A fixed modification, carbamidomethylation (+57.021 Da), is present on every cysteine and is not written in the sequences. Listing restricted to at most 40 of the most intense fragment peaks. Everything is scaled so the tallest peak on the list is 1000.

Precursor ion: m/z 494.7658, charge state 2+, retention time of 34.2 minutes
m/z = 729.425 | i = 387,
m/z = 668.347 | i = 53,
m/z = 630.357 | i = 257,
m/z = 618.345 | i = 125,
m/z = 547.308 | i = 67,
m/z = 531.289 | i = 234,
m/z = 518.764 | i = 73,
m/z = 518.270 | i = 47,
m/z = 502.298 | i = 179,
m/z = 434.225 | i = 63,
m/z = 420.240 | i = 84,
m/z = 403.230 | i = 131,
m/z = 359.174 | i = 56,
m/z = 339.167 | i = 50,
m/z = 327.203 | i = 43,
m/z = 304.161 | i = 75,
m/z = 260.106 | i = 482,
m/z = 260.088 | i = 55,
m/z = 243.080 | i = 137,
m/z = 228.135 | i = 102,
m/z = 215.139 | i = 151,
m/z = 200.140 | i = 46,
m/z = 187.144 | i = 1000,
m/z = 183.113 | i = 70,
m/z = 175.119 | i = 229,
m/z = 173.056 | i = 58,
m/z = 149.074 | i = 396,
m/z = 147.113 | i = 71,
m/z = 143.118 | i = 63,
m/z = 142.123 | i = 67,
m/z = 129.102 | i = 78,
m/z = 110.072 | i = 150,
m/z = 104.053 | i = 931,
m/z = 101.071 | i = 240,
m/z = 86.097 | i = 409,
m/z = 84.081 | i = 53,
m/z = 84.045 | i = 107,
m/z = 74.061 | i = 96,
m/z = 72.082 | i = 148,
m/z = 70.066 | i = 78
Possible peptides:
* MQVQVVER, 99%
Modifications: none
Formula: C41H73N13O13S
Calculated monoisotopic mass: 987.5172 Da
Intensity explained: 52%
Bonds covered: 6 of 7
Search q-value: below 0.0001
Peaks accounted for: immonium V = 72.082, immonium E-H2O = 84.045, immonium Q = 101.071, immonium M = 104.053, y1 = 175.119, int QV-CO = 200.140, int QV = 228.135, b2-NH3 = 243.080, b2 = 260.106, y2 = 304.161, int VQV = 327.203, b3 = 359.174, y3 = 403.230, y7-H2O(2+) = 420.240, y4 = 502.298, y5 = 630.357, b6-NH3 = 668.347, y6 = 729.425

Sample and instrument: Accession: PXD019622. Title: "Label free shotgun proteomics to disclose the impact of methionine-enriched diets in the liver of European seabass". This sample is of Dicentrarchus labrax origin. European seabass juveniles were fed plant-based diets with four dietary methionine levels (0.77%, 1%, 1.36% and 1.66% w/w; 1% is the reference diet) for 85 days in triplicate tanks. Liver proteomes of three fish per tank (nine per diet) were compared by label-free shotgun proteomics to assess the hepatic response to methionine supplementation. Sample conditions: material: liver; time: 85 days of feeding. For digestion, trypsin was used. The mass spectrometer was Q Exactive.